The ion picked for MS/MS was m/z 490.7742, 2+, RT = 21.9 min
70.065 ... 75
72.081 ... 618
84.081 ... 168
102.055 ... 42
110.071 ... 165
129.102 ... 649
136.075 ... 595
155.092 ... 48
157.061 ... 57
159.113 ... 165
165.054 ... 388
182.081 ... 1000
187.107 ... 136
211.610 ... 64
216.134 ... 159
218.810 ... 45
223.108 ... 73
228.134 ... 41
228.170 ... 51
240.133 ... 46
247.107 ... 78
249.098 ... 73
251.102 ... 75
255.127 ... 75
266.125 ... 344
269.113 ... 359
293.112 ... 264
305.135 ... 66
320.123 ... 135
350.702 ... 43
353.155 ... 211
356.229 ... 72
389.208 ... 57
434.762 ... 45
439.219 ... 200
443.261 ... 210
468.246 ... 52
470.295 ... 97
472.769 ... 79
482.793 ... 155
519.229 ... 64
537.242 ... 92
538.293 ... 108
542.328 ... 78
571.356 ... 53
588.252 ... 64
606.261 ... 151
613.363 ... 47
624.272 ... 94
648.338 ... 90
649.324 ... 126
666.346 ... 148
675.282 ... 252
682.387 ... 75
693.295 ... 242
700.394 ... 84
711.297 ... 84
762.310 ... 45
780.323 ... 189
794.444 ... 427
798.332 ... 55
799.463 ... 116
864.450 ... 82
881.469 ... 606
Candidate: VSKQVKEY
Reliability: 0.99
Elemental formula: C44H73N11O14; Theoretical neutral mass: 979.5338 Da; Mass error: +0.0 ppm; Intensity explained: 51%; Backbone bonds with an ion: 6 of 7; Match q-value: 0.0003; Order taken from the database: K6-E7
Marked peaks: 182.081 = y1, 72.081 = V immonium, 881.469 = y7, 136.075 = Y immonium, 794.444 = y6, 293.112 = y2-H2O, 443.261 = b4, 439.219 = y3, 84.081 = K-NH3 immonium, 159.113 = a2, 216.134 = internal SK, 666.346 = y5, 187.107 = b2, 649.324 = y5-NH3, 799.463 = b7, 648.338 = y5-H2O, 864.450 = y7-NH3, 542.328 = b5, 356.229 = internal KQV, 389.208 = y6-NH3^2+, 228.170 = internal VK, 102.055 = E immonium, 228.134 = internal QV

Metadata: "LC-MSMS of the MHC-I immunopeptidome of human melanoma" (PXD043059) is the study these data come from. The sample derives from Homo sapiens. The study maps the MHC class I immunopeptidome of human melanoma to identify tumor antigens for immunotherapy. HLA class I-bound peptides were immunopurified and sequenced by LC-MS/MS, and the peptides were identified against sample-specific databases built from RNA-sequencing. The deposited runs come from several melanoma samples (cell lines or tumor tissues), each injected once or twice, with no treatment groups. Conditions of this sample: extract: MHC class I immunoprecipitated peptides. These peptides were analyzed without prior protease digestion. Analysis was carried out on orbitrap.